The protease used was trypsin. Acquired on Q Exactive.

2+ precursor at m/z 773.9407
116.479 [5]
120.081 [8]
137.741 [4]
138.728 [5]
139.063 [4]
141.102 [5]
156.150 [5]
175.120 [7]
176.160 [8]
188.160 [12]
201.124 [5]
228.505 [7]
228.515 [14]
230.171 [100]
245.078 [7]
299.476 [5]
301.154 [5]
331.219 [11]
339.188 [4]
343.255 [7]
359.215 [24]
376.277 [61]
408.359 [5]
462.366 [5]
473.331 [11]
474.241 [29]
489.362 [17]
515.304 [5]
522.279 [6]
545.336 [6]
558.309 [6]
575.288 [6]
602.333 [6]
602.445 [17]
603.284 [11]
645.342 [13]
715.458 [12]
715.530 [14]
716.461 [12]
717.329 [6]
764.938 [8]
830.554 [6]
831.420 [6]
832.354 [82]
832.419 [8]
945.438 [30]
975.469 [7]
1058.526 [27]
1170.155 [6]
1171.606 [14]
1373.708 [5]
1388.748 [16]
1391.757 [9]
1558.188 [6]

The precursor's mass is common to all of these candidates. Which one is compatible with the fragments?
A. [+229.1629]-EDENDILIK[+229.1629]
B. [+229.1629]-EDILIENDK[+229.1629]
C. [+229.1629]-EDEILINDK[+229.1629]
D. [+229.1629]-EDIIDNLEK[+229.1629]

Option A: [+229.1629]-EDENDILIK[+229.1629].

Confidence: firm, 99%
Fragment ions: 230.17 -> tag ion | 245.08 -> int(DE) | 331.22 -> a1 | 359.22 -> b1 | 376.28 -> y1 | 474.24 -> b2 | 489.36 -> y2 | 575.29 -> a3 | 602.45 -> y3 | 603.28 -> b3 | 715.53 -> y4 | 717.33 -> b4 | 764.94 -> prec-H2O++ | 830.55 -> y5 | 832.35 -> b5 | 945.44 -> b6 | 1058.53 -> b7 | 1171.61 -> b8